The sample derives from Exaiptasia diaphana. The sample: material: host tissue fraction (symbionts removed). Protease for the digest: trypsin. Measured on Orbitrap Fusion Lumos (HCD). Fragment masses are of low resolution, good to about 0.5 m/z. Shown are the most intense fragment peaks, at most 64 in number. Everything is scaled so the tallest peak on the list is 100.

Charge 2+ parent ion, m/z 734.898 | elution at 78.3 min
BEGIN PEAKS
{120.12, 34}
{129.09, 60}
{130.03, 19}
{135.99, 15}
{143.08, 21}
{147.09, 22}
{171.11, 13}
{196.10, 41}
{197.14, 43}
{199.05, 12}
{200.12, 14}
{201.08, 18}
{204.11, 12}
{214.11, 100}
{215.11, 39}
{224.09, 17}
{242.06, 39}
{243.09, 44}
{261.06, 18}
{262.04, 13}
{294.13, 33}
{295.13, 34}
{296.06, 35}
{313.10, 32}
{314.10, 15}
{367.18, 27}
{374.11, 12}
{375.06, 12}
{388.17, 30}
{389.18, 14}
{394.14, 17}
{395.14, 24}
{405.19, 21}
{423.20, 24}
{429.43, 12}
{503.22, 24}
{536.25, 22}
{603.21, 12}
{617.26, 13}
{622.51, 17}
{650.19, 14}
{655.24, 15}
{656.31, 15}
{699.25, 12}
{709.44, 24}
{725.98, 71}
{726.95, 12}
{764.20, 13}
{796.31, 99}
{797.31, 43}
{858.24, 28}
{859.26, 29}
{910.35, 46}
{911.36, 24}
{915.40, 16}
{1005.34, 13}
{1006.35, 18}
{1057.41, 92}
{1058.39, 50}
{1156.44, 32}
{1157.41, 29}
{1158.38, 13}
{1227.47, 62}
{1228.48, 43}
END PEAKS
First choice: QIAVFNPYIEFK
Est. probability: 0.99
Bond coverage: 10 of 11; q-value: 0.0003; Organism: Exaiptasia diaphana; Neutral mass: 1467.781 Da; Order not shown by the fragments: Q1-I2
Marked peaks: 120.12 is F immonium; 129.09 is y1-18; 135.99 is Y immonium; 147.09 is y1; 214.11 is a2; 224.09 is b2-18; 242.06 is b2; 294.13 is y2; 295.13 is b3-18; 296.06 is b3-17; 313.10 is b3; 394.14 is b4-18; 395.14 is b4-17; 405.19 is y3-18; 423.20 is y3; 536.25 is y4; 655.24 is b6-18; 699.25 is y5; 725.98 is precursor-18(2+); 796.31 is y6; 797.31 is y6 M+1; 910.35 is y7; 911.36 is y7 M+1; 915.40 is b8-18; 1057.41 is y8; 1058.39 is y8 M+1; 1156.44 is y9; 1157.41 is y9 M+1; 1227.47 is y10; 1228.48 is y10 M+1